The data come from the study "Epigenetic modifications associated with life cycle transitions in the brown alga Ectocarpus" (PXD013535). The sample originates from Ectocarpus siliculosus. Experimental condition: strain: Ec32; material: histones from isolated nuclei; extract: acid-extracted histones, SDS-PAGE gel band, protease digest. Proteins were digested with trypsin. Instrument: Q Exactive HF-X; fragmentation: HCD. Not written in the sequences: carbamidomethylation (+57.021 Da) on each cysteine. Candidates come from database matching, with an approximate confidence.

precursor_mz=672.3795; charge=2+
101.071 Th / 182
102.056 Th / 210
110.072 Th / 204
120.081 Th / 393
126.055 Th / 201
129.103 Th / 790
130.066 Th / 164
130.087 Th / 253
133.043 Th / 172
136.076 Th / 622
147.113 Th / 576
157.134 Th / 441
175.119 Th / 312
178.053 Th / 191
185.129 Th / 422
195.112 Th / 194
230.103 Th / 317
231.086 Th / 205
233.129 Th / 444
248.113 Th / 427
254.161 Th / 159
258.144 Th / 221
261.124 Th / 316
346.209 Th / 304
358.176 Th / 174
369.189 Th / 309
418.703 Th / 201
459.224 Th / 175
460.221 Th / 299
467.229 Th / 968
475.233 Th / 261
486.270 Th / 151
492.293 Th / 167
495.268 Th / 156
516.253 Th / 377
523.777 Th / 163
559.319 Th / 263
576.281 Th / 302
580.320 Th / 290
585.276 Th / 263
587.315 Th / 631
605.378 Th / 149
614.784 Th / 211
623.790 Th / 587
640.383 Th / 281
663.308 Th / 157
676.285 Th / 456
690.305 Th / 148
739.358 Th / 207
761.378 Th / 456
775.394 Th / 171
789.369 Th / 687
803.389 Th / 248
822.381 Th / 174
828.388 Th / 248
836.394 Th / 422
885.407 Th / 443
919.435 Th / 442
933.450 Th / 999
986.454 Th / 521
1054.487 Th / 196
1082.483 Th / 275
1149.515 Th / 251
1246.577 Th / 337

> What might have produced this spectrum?
ALLGHLM[Oxidation]FVAQK [near certain, 99%]

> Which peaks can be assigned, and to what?
147.113 is y(1), 346.209 is y(3), 495.268 is y(8)^2+, 523.777 is y(9)^2+, 580.320 is y(10)^2+, 185.129 is b(2), 492.293 is b(5), 605.378 is b(6), 129.103 is y(1)-H2O, 130.087 is y(1)-NH3, 258.144 is y(2)-NH3, 157.134 is a(2), 640.383 is p-CH4SO^2+, 101.071 is imm. Q, 110.072 is imm. H, 120.081 is imm. F

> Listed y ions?
y1, y3, y8, y9 and y10.